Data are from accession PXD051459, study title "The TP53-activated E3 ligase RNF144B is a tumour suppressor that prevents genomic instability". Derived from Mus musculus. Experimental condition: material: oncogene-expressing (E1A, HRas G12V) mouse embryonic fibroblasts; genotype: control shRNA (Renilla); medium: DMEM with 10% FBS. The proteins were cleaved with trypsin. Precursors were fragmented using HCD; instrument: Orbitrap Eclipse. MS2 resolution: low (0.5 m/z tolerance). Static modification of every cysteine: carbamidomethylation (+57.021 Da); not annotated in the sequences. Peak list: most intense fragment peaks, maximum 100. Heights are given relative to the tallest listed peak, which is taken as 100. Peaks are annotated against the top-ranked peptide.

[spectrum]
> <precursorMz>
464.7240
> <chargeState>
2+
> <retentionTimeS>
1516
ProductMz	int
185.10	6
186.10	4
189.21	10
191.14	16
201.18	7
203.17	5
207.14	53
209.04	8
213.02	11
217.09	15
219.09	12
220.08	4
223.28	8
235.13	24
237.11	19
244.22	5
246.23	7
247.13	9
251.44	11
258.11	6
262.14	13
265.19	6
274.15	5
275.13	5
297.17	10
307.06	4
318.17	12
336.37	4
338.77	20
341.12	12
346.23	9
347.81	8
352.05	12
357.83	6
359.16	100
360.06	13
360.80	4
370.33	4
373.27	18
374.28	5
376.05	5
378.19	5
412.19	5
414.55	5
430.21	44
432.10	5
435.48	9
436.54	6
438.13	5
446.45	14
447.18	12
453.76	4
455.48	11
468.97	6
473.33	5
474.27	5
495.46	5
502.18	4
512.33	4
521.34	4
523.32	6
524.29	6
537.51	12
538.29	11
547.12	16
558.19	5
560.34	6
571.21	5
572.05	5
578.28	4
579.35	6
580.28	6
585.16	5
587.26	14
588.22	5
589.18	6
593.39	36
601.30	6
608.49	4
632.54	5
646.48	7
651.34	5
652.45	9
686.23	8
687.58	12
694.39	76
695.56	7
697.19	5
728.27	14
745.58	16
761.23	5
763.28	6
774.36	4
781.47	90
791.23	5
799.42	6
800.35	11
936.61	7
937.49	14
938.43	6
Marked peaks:
- 262.14: y2 +DK
- 359.16: y3 +P
- 430.21: y4 +A
- 593.39: y5 +Y
- 297.17: y5^2+
- 694.39: y6 +T
- 347.81: y6^2+
- 781.47: y7 +S
- 235.13: b2 +FS
- 217.09: b2-18
- 318.17: b3-18
- 207.14: a2
- 360.06: y3 M+1
- 695.56: y6 M+1
Peptide call: FSTYAPDK
Confidence in the match: 0.99
Modified residues: none
Chemical formula: C43H61N9O14
Share of listed intensity explained: 43%
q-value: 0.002
From protein: Zinc finger CCCH domain-containing protein 15 (Zc3h15, Q3TIV5)
Protein's organism: Mus musculus
Observed mass: 927.433 Da
Order not fixed by the main ion series: D7-K8